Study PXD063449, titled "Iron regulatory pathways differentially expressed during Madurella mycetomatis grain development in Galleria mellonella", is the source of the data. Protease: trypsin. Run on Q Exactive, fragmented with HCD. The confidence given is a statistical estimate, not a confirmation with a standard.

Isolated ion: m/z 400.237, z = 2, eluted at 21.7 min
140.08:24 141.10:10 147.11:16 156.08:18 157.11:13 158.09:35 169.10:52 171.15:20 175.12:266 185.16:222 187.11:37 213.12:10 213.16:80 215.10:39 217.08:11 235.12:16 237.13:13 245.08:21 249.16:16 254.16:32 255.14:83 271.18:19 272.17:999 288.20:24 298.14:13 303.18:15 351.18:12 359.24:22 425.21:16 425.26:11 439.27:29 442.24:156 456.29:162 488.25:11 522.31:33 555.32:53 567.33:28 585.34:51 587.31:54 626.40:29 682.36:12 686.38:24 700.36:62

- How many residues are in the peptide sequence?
  It has 7 residues.

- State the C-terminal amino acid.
  That is arginine (R).

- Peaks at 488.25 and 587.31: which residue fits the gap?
  Here the gap is 99.06, a match for valine (V) with its residue mass of 99.07.

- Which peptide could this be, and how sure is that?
  IVVTDPR
Reliability: very strong

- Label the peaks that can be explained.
  157.11: y1-H2O, 158.09: y1-NH3, 175.12: y1, 185.16: a2, 213.16: b2, 217.08: int TD, 254.16: y2-H2O, 255.14: y2-NH3, 272.17: y2, 488.25: y4, 587.31: y5, 686.38: y6

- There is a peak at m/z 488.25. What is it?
  The m/z 488.25 peak is y4, meaning the last 4 residues (TDPR), charge 1+.

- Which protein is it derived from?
  Small ribosomal subunit protein uS2 (RPS0, A0A175VMU3), residues 131 to 137.

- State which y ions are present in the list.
  y1, y2, y4, y5 and y6.

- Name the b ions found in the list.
  b2.